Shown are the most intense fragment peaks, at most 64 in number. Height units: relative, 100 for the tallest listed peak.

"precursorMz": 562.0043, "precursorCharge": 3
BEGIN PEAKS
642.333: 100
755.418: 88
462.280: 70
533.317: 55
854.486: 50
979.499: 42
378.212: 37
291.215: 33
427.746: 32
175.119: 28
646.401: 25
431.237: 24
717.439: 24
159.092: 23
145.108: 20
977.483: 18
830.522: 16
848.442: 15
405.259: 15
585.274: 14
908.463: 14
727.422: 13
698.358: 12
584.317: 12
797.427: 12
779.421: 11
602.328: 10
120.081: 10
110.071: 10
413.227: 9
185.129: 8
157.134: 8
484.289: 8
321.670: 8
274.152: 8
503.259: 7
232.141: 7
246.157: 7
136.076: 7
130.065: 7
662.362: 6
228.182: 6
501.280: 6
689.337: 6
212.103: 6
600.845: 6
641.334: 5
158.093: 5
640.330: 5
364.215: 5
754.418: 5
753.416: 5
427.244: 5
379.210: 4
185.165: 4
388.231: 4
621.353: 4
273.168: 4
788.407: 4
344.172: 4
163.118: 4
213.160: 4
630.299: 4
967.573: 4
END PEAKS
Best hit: [iTRAQ4plex]-QASPNIVIALAGNK[iTRAQ4plex] (0.99)
Molecular formula: C69[13C]6H130N20[15N]2O21; Monoisotopic mass: 1682.9923 Da; Precursor mass error: -0.7 ppm; Matched intensity: 57%; Backbone bonds with an ion: 11 of 13; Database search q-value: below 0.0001; Source protein: Ras-related protein Rab-5C (Rab5c, P35278)
Assignments: y1 (291.215); y2 (405.259); y3 (462.280); y4 (533.317); y5 (646.401); y6 (717.439); y7 (830.522); b1 (273.168); b3 (431.237); b5 (642.333); b6 (755.418); b7 (854.486); b8 (967.573); y2-NH3 (388.231); b3-H2O (413.227); a6 (727.422); internal IA-CO (157.134); internal IA (185.129); internal IV-CO (185.165); internal PN (212.103); internal IV (213.160); whole tag (145.108)

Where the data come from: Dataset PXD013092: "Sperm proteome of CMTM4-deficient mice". The sample derives from Mus musculus. Conditions of this sample: material: sperm; itraq mix: Cmtm4 knockout and wild type. Digest: trypsin. Run on Q Exactive.